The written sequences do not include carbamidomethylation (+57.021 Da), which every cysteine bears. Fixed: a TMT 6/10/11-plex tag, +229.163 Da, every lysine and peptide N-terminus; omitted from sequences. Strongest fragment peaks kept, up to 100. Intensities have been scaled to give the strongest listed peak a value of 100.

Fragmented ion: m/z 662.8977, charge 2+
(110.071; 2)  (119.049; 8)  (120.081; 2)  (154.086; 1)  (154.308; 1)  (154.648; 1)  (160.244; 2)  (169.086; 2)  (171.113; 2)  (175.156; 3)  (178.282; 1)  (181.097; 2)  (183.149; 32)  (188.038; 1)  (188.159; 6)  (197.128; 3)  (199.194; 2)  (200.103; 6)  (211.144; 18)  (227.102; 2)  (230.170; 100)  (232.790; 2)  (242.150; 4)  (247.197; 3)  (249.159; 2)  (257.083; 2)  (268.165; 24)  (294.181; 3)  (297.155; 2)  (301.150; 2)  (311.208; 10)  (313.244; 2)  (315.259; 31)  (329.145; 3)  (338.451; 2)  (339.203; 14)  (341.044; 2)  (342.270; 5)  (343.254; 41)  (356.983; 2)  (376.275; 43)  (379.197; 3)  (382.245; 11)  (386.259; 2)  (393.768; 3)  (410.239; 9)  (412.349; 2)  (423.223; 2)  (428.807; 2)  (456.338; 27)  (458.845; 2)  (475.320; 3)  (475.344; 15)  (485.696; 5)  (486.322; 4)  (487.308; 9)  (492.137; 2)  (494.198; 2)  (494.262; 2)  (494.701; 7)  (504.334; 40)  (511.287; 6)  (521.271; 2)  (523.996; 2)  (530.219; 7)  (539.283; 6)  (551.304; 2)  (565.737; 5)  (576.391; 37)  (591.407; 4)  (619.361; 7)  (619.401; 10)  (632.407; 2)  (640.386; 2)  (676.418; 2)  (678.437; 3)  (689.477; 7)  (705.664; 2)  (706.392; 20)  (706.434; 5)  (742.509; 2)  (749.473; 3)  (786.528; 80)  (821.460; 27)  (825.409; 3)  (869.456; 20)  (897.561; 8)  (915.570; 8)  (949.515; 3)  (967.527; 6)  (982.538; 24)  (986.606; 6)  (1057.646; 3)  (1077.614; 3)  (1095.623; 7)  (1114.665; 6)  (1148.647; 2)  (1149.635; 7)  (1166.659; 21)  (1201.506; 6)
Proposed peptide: ILYSDQK (high, 98%)
Error: +0.3 ppm | Bond coverage: 6 of 6 | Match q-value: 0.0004 | Stretches of unproven order: none
Ions assigned:
intact tag	230.170
y1+	376.275
b1+	343.254
y2+	504.334
a1+	315.259
b2+	456.338
b5+	821.460
y6+	982.538
y4+	706.392
y5+	869.456
b3+	619.401
y2-NH3+	487.308
y3+	619.361
b4+	706.434
a3+	591.407
y2-H2O+	486.322
b6+	949.515
a4+	678.437

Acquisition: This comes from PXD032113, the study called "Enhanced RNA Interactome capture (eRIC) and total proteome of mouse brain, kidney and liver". Organism(s): Mus musculus. The sample: strain: C57BL/6J; genotype: wild type. The protease here was trypsin. Note that the instrument was Orbitrap Fusion Lumos.